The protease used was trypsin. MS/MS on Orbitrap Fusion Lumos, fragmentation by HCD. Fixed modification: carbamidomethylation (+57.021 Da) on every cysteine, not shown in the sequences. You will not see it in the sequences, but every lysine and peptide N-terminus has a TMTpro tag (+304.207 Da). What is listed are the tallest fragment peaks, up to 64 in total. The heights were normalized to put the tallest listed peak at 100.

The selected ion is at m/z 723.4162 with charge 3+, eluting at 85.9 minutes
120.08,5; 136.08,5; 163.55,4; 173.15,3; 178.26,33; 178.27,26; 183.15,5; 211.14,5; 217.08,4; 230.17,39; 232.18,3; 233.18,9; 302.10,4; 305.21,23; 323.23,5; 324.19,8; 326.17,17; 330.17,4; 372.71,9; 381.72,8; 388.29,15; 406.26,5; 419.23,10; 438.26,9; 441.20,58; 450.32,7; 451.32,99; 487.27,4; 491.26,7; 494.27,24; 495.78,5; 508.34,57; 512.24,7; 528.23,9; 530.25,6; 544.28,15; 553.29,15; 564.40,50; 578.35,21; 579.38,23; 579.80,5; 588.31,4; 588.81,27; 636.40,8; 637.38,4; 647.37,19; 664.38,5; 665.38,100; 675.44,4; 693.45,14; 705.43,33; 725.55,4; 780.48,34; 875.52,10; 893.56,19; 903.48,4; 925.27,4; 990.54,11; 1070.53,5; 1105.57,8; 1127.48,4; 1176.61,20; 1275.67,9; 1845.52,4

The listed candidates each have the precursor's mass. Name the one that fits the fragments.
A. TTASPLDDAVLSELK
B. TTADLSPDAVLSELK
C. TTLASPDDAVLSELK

Final answer: A, TTASPLDDAVLSELK. A count of matched b and y ions gives 14 for A, 11 for B and 12 for C.

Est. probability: 99%
Assignments:
internal PL-CO	183.15
internal PL	211.14
internal SE	217.08
internal DDA	302.10
whole tag	305.21
internal PLD	326.17
internal LSE	330.17
b(1)	406.26
internal PLDD	441.20
y(1)	451.32
internal PLDDA	512.24
y(2)	564.40
b(3)	578.35
a(4)	637.38
y(9)++	647.37
b(4)	665.38
y(3)-H2O	675.44
y(3)	693.45
y(4)	780.48
b(6)	875.52
y(5)	893.56
b(7)	990.54
b(8)	1105.57
b(9)	1176.61
b(10)	1275.67